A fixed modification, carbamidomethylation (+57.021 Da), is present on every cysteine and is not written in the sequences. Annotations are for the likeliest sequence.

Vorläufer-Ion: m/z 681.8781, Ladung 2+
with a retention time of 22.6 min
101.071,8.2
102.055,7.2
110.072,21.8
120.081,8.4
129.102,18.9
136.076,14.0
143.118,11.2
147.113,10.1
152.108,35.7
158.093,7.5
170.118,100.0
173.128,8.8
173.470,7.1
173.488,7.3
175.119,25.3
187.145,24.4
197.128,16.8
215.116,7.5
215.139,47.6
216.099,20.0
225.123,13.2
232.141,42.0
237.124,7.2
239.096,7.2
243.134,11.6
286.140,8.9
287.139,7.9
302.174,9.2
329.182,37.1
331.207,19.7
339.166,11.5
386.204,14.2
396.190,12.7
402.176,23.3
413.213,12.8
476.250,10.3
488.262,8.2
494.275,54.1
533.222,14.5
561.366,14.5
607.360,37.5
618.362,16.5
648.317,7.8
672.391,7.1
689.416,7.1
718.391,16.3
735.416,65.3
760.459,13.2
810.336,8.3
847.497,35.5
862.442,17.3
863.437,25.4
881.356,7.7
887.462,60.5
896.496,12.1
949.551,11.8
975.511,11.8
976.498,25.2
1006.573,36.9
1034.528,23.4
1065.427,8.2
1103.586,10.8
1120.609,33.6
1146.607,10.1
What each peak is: imm(Q) at 101.071, a1 at 102.055, imm(Y) at 136.076, y1-NH3 at 158.093, y1 at 175.119, y2-NH3 at 215.116, a2 at 215.139, b2-H2O at 225.123, y2 at 232.141, b2 at 243.134, a3 at 329.182, y3 at 331.207, b3-H2O at 339.166, internal-NGK(+86.04) at 386.204, b4-H2O at 396.190, y4 at 494.275, y5 at 607.360, y6-NH3 at 718.391, y6 at 735.416, y7 at 949.551, y8 at 1006.573, y9-NH3 at 1103.586, y9 at 1120.609
Call: ELNGK(+86.04)QIYVGR (prob. 0.90)
Modified residues: hydroxyisobutyrylation on K5; Molecular formula: C60H99N17O19; Monoisotopic mass: 1361.7303 Da; Mass error: +8.3 ppm; Backbone bonds with an ion: 9 of 10; Source protein: Polyadenylate-binding protein 1 (Pabpc1, P29341); Residues the ladder does not order: E1-L2

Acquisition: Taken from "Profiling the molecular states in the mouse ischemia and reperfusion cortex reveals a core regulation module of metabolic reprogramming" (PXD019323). Origin (species): Mus musculus. The protein sample was treated with trypsin for digestion. Spectra were acquired by HCD fragmentation; the instrument was Q Exactive Plus.